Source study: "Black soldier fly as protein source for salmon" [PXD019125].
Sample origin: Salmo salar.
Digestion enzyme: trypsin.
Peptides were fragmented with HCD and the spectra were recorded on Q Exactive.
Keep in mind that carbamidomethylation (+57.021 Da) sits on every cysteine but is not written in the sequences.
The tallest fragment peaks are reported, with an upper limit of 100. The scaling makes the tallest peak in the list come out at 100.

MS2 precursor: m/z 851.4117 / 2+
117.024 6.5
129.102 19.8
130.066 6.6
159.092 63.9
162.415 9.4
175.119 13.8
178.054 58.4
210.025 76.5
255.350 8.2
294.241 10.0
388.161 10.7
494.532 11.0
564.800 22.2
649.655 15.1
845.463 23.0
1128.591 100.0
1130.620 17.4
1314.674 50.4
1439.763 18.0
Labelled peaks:
159.092,immonium W
175.119,y1
388.161,b3
564.800,y9++
845.463,y7
1128.591,y9
1314.674,y11
Call: NSWGEPWGEKGWLR [highly likely]
Modifications: none
Calculated mass: 1700.8059 Da
Error: +1.7 ppm
Share of listed intensity explained: 53%
Cleavages seen: 4 of 13
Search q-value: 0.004
Observed mass: 1700.809 Da